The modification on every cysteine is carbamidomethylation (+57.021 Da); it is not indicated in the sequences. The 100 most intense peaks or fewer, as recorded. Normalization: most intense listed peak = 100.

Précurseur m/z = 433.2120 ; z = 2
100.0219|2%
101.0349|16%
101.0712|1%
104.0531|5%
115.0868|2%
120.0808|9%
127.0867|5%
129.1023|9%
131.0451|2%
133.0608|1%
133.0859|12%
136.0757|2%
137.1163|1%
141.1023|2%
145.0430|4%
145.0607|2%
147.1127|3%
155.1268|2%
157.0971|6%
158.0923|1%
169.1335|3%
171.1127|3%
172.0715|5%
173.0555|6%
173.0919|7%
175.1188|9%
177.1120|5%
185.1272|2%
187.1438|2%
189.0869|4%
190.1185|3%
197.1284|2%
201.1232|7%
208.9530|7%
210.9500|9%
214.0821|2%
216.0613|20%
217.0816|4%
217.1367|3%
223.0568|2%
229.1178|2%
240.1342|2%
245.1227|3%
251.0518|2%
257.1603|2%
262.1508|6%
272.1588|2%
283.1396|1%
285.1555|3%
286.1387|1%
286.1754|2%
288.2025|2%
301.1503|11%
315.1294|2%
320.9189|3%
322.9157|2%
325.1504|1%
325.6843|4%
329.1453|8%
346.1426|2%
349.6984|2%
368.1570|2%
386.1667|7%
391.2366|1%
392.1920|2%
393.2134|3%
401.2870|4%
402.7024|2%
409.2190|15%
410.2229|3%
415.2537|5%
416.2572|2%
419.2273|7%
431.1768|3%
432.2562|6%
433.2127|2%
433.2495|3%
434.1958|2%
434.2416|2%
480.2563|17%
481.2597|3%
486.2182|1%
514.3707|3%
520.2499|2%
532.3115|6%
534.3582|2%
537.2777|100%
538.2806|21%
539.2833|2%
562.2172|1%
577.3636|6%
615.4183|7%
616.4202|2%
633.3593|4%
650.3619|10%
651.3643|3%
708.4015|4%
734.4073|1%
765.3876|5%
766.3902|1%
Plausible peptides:
* [+43.0058]-GDLGAFSR (confidence 99%)
Molecular formula: C36H56N12O13
Calculated monoisotopic mass: 864.4090 Da
Matched intensity: 56%
Bond coverage: 7 of 7
From protein: Peptidyl-prolyl cis-trans isomerase NIMA-interacting 1 (PIN1, Q13526)
Position in protein: 120-127
Precursor neutral mass: 864.409 Da
Annotation:
175.1188 y1
262.1508 y2
409.2190 y3
480.2563 y4
537.2777 y5
650.3619 y6
325.6843 y6++
765.3876 y7
101.0349 b1
216.0613 b2
329.1453 b3
386.1667 b4
158.0923 y1-NH3
245.1227 y2-NH3
392.1920 y3-NH3
520.2499 y5-NH3
368.1570 b4-H2O
301.1503 a3
433.2127 parent++
171.1127 LG internal
201.1232 DL-CO internal
229.1178 DL internal
286.1387 DLG internal
120.0808 immonium F
410.2229 y3 iso1
481.2597 y4 iso1
538.2806 y5 iso1
539.2833 y5 iso2
651.3643 y6 iso1
766.3902 y7 iso1

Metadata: Material from Homo sapiens was analysed. Recorded for this sample: material: cells; strain: 143B.TK- and its rho0 derivative (mixed); method: SILAC labelling, Q Exactive; silac mix: rho0 cells versus parental 143B.TK- cells. The protein sample was treated with trypsin for digestion. Peptides were fragmented with HCD.